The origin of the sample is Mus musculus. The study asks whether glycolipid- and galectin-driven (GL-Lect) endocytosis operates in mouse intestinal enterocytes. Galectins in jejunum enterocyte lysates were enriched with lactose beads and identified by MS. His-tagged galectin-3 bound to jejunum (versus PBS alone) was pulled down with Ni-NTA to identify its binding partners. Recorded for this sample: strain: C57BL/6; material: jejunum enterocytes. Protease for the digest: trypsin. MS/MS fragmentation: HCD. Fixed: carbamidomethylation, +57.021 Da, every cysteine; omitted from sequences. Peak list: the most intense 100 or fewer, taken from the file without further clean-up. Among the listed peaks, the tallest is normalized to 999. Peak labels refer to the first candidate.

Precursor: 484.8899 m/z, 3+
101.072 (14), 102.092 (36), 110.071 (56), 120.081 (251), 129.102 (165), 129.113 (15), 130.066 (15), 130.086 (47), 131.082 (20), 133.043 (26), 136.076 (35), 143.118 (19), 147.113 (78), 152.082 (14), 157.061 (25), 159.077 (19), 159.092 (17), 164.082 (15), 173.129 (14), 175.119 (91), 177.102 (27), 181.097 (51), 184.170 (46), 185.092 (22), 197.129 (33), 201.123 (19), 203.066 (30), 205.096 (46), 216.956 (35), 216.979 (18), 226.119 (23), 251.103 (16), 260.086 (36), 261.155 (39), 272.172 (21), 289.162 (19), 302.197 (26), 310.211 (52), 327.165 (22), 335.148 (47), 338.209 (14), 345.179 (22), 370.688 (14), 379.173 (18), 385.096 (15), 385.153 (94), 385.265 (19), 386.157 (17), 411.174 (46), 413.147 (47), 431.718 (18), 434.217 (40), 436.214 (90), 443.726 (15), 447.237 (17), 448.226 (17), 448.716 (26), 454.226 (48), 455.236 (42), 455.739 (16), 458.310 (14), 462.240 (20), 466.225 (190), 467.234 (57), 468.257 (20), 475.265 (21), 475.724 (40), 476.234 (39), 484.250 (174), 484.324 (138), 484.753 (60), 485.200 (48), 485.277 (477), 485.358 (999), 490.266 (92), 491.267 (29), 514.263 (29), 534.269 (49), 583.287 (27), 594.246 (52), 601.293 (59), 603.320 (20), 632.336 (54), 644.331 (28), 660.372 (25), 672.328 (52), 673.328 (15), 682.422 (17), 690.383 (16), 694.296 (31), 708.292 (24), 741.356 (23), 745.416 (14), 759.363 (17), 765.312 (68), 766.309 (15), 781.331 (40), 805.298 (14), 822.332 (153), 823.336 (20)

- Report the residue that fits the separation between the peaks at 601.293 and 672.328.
  A gap of 71.035 fits alanine (A), residue mass 71.037.

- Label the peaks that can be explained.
  147.113 y1, 261.155 y2, 131.082 y2^2, 447.237 y3, 534.269 y4, 694.296 y5, 781.331 y6, 514.263 b4, 601.293 b5, 672.328 b6, 759.363 b7, 129.102 y1-H2O, 130.086 y1-NH3, 583.287 b5-H2O, 741.356 b7-H2O, 129.113 imm R, 133.043 imm C(cam), 159.092 imm W, 673.328 b6 iso1

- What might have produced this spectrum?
  IRDESASCSWNK
ID confidence: 99%
Alternatives: -